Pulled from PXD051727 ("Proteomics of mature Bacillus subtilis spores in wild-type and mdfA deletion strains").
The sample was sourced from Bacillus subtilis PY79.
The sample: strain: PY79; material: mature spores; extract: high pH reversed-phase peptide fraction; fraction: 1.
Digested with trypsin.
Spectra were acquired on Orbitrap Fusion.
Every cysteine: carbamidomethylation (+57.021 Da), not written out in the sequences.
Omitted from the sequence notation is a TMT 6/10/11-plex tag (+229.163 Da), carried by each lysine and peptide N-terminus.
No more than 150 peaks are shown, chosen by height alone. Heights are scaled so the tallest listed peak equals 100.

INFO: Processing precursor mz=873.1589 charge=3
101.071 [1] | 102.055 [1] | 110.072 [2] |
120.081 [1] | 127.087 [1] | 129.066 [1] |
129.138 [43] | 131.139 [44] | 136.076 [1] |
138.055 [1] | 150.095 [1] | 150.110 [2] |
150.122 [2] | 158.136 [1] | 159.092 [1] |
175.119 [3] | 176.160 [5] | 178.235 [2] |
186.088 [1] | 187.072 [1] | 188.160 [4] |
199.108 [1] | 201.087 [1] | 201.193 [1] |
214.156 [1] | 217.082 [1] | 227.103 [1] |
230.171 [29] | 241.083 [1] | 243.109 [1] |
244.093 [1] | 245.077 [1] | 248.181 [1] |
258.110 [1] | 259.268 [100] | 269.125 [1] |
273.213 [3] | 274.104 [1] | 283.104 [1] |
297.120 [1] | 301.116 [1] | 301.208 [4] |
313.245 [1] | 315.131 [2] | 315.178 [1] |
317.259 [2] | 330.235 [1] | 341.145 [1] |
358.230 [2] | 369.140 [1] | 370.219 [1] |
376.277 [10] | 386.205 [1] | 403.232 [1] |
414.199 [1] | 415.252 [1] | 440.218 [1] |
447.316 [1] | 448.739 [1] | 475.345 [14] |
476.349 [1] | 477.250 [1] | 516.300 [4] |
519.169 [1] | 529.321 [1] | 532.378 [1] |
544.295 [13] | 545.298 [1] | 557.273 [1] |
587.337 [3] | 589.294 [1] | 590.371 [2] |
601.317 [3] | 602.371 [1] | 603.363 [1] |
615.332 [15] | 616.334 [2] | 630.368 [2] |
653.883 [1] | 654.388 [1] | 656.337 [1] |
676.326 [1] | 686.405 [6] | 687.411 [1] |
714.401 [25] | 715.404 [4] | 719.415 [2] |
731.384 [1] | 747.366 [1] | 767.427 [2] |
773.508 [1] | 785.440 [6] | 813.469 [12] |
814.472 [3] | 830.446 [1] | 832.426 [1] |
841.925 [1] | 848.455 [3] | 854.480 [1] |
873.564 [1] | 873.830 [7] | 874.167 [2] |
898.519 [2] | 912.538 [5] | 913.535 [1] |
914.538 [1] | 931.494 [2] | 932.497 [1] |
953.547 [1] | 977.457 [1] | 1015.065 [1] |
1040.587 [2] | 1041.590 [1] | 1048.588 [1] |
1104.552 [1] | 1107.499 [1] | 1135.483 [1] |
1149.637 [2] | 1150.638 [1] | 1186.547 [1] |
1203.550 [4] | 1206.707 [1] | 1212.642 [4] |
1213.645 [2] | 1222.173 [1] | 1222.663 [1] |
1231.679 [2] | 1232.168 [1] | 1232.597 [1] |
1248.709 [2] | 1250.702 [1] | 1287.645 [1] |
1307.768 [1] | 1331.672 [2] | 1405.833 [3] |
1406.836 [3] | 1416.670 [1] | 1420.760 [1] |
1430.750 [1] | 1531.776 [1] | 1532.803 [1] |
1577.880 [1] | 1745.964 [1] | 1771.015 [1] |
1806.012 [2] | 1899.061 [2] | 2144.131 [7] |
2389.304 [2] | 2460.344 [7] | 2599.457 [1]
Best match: AGGEAVVVQGDVTKEEDVK - high, 99%
Chemical formula: C105[13C]12H196N25[15N]3O38; Monoisotopic mass: 2616.4579 Da; Mass error: -1.2 ppm; Share of listed intensity explained: 54%; Backbone bonds with an ion: 17 of 18; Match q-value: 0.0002; Protein: Glucose 1-dehydrogenase (gdh, P12310); Species: Bacillus subtilis; Measured neutral mass: 2616.455 Da; Order not fixed by the main ion series: G10-D11
Matched peaks: 376.277 is y1, 475.345 is y2, 590.371 is y3, 719.415 is y4, 848.455 is y5, 603.363 is y6^2, 653.883 is y7^2, 1405.833 is y8, 1577.880 is y10, 301.208 is b1, 358.230 is b2, 415.252 is b3, 544.295 is b4, 615.332 is b5, 714.401 is b6, 813.469 is b7, 912.538 is b8, 1040.587 is b9, 1212.642 is b11, 1899.061 is b15, 830.446 is y5-H2O, 273.213 is a1, 330.235 is a2, 516.300 is a4, 587.337 is a5, 686.405 is a6, 244.093 is GGE internal, 258.110 is GEA internal, 301.116 is QGD internal, 315.131 is GGEA internal, 731.384 is KEED internal, 101.071 is immonium Q, 102.055 is immonium E, 230.171 is intact tag, 129.138 is reporter ion, 131.139 is reporter ion, 476.349 is y2 13C, 545.298 is b4 13C, 616.334 is b5 13C, 687.411 is a6 13C, 715.404 is b6 13C, 814.472 is b7 13C, 913.535 is b8 13C, 914.538 is b8 13C2, 1041.590 is b9 13C, 1213.645 is b11 13C, 1406.836 is y8 13C